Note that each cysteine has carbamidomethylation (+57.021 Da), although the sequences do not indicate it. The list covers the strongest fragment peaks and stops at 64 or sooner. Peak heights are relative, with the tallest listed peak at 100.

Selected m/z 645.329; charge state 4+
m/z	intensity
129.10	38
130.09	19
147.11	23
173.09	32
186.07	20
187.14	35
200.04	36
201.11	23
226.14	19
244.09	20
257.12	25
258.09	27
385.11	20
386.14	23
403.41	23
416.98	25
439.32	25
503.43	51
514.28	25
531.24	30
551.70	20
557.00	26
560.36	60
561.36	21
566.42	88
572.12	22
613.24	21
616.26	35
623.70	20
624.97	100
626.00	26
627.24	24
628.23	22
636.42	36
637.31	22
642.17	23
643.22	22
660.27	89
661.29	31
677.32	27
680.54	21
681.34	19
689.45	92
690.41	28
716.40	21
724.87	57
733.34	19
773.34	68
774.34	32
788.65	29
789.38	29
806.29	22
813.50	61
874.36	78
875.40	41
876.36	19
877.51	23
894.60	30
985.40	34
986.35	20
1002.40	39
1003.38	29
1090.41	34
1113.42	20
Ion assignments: y1-H2O = 129.10, y1 = 147.11, y2-H2O = 257.12, y2-NH3 = 258.09, y3-H2O = 385.11, y3-NH3 = 386.14, b11+++ = 416.98, b8++ = 439.32, b9++ = 503.43, y4 = 531.24, b10++ or b5-H2O = 560.36, b11++ = 624.97, y5 = 660.27, y5 isotope = 661.29, b6 = 677.32, b12++ = 689.45, b13++ = 724.87, y6 = 773.34, y6 isotope = 774.34, b7-NH3 or b14++ = 789.38, b7 = 806.29, y7 = 874.36, y7 isotope = 875.40, b8 = 877.51, b16-H2O++ = 894.60, y8 = 1002.40, y8 isotope = 1003.38
Likeliest peptide: HKIAQVEAQNEEAQQTIEQQQK [confident, 99%]
PTMs: none; Molecular formula: C107H176N34O40; Theoretical neutral mass: 2577.2783 Da; Bond coverage: 13 of 21; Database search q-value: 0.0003; Source protein: Uncharacterized protein (A0A913WWE5); Protein's organism: Exaiptasia diaphana; Neutral mass: 2577.287 Da

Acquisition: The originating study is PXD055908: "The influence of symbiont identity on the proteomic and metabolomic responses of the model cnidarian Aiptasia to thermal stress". Taxon: Exaiptasia diaphana. The sample: material: host tissue fraction (symbionts removed). Peptides were produced with trypsin as the protease. Spectra were recorded on Orbitrap Fusion Lumos using HCD fragmentation. The fragment scans are low resolution (about ±0.5 m/z).